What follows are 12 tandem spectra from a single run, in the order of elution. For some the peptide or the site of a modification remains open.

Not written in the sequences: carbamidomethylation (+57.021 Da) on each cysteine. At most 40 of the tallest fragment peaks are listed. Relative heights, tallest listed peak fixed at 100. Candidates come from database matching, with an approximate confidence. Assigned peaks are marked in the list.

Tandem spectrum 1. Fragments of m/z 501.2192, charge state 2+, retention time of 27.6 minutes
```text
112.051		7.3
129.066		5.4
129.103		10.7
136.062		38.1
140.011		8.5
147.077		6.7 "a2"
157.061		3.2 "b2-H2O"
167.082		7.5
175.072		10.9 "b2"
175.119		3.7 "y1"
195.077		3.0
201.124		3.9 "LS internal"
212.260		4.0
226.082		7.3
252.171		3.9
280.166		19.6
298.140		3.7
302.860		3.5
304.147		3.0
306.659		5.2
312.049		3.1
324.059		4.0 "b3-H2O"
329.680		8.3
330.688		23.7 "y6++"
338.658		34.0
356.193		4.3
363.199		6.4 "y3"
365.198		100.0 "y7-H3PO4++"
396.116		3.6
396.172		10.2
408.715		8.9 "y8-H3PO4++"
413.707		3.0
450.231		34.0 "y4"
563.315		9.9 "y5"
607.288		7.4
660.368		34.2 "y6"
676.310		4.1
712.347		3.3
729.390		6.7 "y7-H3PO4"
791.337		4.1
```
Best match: SSS(+79.97)PLSSTR (confident)
Modified residues: phosphorylation on S3
Error: +1.2 ppm
Matched intensity: 54%
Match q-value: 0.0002
From protein: Endonuclease domain-containing 1 protein (ENDOD1, O94919)

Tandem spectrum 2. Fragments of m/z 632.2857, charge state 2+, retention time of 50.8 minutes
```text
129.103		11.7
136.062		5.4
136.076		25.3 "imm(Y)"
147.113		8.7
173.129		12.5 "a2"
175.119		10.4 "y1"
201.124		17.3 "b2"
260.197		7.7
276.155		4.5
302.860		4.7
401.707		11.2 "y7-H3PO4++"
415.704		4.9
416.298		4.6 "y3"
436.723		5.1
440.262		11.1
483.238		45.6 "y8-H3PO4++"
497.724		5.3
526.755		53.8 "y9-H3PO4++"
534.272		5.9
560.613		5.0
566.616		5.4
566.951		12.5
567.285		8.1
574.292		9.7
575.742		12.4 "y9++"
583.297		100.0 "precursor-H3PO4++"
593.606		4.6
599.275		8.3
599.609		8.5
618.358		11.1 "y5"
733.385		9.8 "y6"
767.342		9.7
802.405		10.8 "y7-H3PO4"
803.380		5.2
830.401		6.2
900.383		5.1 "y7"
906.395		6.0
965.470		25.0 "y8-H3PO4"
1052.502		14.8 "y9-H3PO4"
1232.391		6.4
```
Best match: LSYS(+79.97)DSDLKR (confident)
Modified residues: phosphorylation on S4
Error: +1.9 ppm
Matched intensity: 68%
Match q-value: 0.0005
From protein: Protein tyrosine phosphatase domain-containing protein 1 (PTPDC1, A2A3K4)

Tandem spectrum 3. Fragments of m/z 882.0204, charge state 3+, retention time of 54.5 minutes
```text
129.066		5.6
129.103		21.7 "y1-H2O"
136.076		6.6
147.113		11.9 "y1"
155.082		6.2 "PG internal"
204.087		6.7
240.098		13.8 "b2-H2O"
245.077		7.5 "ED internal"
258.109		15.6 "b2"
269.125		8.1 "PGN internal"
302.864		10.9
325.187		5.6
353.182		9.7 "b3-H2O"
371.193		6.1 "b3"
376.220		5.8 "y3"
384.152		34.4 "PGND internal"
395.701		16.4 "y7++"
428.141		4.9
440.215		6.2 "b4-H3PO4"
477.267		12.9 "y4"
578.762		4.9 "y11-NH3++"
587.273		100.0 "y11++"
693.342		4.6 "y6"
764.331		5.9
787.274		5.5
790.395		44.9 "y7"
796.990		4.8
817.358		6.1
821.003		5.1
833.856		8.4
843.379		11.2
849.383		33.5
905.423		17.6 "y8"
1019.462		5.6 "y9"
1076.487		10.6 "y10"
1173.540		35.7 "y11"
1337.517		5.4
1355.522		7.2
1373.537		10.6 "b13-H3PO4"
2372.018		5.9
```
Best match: EQLS(+79.97)ETEGSGEDEPGNDPSETTQK (likely) / EQLSETEGS(+79.97)GEDEPGNDPSETTQK (unlikely)
Too few site-determining ions to place the modification firmly.
From protein: Ubiquitin carboxyl-terminal hydrolase 4 (USP4, Q13107)

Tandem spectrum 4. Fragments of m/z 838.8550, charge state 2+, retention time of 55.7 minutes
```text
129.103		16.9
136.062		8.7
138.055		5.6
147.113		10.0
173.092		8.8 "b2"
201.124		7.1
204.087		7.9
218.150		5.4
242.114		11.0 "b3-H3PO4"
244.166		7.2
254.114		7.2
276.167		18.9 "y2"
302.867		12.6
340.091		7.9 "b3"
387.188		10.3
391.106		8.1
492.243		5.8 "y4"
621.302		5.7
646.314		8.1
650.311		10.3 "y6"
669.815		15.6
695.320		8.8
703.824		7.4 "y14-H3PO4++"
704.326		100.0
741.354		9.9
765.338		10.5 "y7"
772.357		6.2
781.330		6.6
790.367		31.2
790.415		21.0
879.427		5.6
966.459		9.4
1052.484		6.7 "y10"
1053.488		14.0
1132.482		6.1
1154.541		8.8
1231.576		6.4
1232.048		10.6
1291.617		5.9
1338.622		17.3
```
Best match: TAS(+79.97)PSTSSIDSATDTR (probable)
Modified residues: phosphorylation on S3
Error: +1.0 ppm
Matched intensity: 18%
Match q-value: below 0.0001
From protein: Arf-GAP with coiled-coil, ANK repeat and PH domain-containing protein 3 (ACAP3, Q96P50)

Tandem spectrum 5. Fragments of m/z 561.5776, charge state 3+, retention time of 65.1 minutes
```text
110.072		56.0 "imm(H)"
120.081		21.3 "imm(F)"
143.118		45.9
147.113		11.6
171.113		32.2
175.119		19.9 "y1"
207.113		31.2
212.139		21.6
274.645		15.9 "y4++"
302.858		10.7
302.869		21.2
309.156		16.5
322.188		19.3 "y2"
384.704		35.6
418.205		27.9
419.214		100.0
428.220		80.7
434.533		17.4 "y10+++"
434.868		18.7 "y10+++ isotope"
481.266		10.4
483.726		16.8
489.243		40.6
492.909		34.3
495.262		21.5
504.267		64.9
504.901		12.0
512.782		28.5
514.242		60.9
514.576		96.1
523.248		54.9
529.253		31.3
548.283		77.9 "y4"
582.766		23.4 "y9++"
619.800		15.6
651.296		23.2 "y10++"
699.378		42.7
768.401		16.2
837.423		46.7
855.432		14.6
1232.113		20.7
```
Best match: TS(+79.97)IHNFM(+15.99)AHPEFR (possible) / T(+79.97)SIHNFM(+15.99)AHPEFR (possible)
Too few site-determining ions to place the modification firmly.
From protein: Plasma membrane calcium-transporting ATPase 2 (ATP2B2, Q01814)

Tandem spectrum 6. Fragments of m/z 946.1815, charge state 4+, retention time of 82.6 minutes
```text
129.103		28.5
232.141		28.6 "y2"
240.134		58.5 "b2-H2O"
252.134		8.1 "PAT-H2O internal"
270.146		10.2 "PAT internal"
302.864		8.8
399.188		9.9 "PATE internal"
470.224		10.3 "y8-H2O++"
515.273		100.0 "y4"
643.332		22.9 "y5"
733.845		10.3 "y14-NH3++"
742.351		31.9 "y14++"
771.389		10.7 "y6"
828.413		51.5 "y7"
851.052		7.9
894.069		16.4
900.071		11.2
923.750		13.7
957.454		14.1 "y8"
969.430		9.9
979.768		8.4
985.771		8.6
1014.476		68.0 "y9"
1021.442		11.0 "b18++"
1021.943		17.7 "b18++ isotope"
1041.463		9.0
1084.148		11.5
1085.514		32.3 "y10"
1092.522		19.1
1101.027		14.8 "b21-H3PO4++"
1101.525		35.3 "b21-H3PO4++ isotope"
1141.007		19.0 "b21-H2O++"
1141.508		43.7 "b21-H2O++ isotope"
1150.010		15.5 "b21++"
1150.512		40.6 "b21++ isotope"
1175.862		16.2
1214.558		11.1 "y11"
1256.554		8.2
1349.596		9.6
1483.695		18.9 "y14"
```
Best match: EKPTDTEGLEGS(+79.97)PEKHEPSAVPATEAGEGQQPWGR (likely) / EKPTDT(+79.97)EGLEGSPEKHEPSAVPATEAGEGQQPWGR (unlikely) / EKPT(+79.97)DTEGLEGSPEKHEPSAVPATEAGEGQQPWGR (unlikely) / EKPTDTEGLEGSPEKHEPS(+79.97)AVPATEAGEGQQPWGR (unlikely)
Too few site-determining ions to place the modification firmly.
From protein: Protein phosphatase 1 regulatory subunit 12B (PPP1R12B, O60237)

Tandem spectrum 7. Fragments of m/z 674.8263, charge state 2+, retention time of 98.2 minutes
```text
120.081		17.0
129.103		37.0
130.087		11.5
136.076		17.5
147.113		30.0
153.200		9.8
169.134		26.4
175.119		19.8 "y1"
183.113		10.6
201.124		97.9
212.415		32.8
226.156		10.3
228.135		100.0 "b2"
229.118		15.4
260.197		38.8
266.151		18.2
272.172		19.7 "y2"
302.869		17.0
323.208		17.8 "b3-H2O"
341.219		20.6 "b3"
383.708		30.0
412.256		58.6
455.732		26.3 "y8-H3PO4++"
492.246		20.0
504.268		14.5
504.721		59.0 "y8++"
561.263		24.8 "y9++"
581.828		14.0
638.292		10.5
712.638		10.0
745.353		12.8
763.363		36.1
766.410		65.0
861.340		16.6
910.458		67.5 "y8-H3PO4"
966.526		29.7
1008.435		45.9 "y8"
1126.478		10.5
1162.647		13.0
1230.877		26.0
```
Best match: LNIPMS(+79.97)QVNPR (probable)
Modified residues: phosphorylation on S6
Error: +0.8 ppm
Matched intensity: 35%
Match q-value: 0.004
From protein: Sodium/potassium-transporting ATPase subunit alpha-2 (ATP1A2, P50993)

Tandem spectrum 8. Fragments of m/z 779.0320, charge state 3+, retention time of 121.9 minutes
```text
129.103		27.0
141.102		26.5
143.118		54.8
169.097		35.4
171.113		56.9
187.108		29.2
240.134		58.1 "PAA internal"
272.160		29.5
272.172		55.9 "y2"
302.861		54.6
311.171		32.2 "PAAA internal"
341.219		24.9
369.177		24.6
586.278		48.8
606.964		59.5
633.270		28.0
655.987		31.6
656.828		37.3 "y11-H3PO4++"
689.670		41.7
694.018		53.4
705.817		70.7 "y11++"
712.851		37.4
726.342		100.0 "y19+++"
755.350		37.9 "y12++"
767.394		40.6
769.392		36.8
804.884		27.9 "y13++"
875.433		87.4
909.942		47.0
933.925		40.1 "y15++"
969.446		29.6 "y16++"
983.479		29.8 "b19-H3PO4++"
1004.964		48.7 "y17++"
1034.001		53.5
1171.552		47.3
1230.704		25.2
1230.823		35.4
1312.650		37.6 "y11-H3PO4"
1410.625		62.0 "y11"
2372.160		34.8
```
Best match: ASPAAAEEVVPEWASCLKS(+79.97)PR (likely) / ASPAAAEEVVPEWAS(+79.97)CLKSPR (unlikely)
Too few site-determining ions to place the modification firmly.
From protein: Synaptopodin (SYNPO, Q8N3V7)

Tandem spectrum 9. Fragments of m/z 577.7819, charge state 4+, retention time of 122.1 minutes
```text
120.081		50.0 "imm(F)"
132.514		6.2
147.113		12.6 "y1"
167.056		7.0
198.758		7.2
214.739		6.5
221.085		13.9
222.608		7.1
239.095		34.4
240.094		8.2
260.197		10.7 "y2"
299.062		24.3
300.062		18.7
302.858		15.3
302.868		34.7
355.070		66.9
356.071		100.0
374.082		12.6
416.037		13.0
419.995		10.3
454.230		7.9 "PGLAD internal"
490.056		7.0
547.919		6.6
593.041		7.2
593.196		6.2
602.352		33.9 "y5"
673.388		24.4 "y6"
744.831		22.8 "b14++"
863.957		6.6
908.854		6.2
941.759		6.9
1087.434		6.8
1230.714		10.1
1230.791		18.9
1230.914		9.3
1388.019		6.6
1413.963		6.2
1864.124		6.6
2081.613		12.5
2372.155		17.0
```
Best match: STS(+79.97)PGKYPHPGLADFADNLIK (possible) / STSPGKY(+79.97)PHPGLADFADNLIK (unlikely) / S(+79.97)TSPGKYPHPGLADFADNLIK (unlikely) / ST(+79.97)SPGKYPHPGLADFADNLIK (unlikely)
Too few site-determining ions to place the modification firmly.
From protein: Rho guanine nucleotide exchange factor TIAM2 (TIAM2, Q8IVF5)

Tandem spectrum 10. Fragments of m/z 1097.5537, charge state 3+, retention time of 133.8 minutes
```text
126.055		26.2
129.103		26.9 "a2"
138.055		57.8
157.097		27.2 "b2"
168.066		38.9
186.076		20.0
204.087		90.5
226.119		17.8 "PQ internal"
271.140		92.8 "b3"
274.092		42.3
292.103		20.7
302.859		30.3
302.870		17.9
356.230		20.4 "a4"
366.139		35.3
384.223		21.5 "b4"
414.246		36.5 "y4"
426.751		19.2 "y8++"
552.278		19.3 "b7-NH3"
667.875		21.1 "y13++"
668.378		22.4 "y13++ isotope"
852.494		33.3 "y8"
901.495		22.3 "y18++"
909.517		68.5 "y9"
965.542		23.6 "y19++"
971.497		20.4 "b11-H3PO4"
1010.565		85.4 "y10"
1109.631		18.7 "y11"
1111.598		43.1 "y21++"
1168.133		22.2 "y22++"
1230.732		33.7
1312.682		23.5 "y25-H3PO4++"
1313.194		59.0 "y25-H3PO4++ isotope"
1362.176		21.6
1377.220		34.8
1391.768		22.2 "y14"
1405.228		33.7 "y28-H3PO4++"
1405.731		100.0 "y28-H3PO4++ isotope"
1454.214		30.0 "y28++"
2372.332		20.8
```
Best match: GVNIGGAGS(+79.97)YIYEKPLAEGPQVTGPIEVPAAR (probable)
Modified residues: phosphorylation on S9
Error: +0.3 ppm
Matched intensity: 65%
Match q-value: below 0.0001
From protein: Cysteine-rich protein 2 (CRIP2, P52943)

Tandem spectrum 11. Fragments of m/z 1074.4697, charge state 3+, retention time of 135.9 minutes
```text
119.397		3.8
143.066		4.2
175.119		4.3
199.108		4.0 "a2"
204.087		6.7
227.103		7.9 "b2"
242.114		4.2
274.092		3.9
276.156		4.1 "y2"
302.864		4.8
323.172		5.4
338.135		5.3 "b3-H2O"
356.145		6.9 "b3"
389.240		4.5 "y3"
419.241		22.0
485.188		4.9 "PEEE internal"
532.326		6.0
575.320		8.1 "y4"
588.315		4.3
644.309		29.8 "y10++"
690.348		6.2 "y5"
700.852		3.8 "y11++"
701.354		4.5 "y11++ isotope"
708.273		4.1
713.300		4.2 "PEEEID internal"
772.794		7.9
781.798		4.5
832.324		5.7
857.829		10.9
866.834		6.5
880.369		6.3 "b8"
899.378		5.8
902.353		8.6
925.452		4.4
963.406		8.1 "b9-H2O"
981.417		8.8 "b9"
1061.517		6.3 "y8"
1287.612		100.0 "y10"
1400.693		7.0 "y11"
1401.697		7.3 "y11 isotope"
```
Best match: EPEPPSNETPS(+79.97)STETSAIPEEEIDWIEK (unlikely) / EPEPPSNETPSS(+79.97)TETSAIPEEEIDWIEK (unlikely) / EPEPPSNETPSST(+79.97)ETSAIPEEEIDWIEK (unlikely) / EPEPPSNETPSSTETS(+79.97)AIPEEEIDWIEK (unlikely)
Too few site-determining ions to place the modification firmly.

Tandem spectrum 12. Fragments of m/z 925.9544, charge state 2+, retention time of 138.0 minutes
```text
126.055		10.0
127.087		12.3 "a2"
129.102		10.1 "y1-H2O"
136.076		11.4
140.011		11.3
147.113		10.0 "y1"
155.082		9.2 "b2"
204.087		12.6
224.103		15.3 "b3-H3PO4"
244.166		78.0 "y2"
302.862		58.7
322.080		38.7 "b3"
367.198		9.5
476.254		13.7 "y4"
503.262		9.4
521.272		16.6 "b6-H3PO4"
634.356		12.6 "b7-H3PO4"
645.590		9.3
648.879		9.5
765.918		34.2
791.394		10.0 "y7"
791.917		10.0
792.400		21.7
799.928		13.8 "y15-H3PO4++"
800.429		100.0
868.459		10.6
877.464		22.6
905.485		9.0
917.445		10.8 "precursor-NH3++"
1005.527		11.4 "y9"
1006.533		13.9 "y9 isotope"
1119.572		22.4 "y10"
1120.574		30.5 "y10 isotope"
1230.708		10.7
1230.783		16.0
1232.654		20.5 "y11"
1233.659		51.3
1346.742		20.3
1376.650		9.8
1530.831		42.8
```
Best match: GPS(+79.97)PSLLNTISLDTMPK (probable)
Modified residues: phosphorylation on S3
Error: +2.5 ppm
Matched intensity: 41%
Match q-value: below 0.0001
From protein: Microtubule-associated serine/threonine-protein kinase 3 (MAST3, O60307)

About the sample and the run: Sample from Homo sapiens. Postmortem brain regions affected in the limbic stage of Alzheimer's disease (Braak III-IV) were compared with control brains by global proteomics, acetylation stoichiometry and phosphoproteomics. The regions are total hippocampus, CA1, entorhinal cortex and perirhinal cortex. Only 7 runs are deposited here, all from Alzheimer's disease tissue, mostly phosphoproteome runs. Cryostat sections lysed in SDS/DTT, alkylated, ethanol precipitated; lysines chemically acetylated with NAS-d3 for global/acetylome, or Fe(III)-IMAC phosphopeptide enrichment; tryptic digestion; nanoLC C18 on Q Exactive HF-X, top20 or top15 DDA. The sample: material: brain tissue, entorhinal cortex; clinical group: Alzheimer's disease (Braak stage III-IV); extract: Fe(III)-IMAC phosphopeptide enrichment. The sample was digested using trypsin. Fragmentation type: HCD.